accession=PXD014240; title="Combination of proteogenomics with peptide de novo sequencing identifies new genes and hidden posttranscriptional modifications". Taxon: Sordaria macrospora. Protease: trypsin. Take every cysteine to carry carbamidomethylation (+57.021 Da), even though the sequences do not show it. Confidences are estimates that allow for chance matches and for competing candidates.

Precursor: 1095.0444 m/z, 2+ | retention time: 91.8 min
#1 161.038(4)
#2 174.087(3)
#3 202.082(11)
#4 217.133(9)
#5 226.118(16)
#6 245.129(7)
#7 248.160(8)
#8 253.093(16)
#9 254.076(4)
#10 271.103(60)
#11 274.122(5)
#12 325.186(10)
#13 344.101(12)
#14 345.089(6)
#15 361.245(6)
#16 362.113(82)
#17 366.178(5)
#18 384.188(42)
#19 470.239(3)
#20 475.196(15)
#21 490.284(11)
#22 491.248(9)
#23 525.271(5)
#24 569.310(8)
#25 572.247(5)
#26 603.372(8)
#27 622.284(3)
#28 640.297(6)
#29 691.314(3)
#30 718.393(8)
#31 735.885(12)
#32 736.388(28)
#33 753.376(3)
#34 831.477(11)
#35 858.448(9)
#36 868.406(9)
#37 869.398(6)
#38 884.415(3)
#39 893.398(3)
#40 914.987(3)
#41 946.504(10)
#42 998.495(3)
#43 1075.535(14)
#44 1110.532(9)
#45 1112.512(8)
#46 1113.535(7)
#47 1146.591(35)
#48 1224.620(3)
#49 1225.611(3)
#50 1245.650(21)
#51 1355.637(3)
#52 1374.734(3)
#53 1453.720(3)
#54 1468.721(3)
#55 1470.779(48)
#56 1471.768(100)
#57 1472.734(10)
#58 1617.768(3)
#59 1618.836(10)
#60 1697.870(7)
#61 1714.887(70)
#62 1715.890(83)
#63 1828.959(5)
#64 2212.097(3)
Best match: NSCLPFPQVAEDIDIELTK, 0.99
Mods: only the fixed ones | Formula: C96H153N23O33S | Precursor error: +0.9 ppm | Explained intensity: 59% | Bond coverage: 15 of 18 | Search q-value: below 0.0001 | Neutral mass: 2188.074 Da | Residues the ladder does not order: N1-S2, P7-Q8, T18-K19
Fragment assignments: 174.087 is a2, 202.082 is b2, 217.133 is int(PF-CO), 226.118 is int(PQ), 245.129 is int(PF), 248.160 is y2, 274.122 is int(CL), 325.186 is int(PQV), 344.101 is b3-H2O, 345.089 is b3-NH3, 361.245 is y3, 362.113 is b3, 470.239 is int(PFPQ), 475.196 is b4, 490.284 is y4, 569.310 is int(PFPQV), 572.247 is b5, 603.372 is y5, 640.297 is int(PQVAED), 718.393 is y6, 735.885 is y13++, 831.477 is y7, 946.504 is y8, 1075.535 is y9, 1146.591 is y10, 1245.650 is y11, 1453.720 is y13-NH3, 1470.779 is y13, 1697.870 is y15-NH3, 1714.887 is y15, 1715.890 is y15 isotope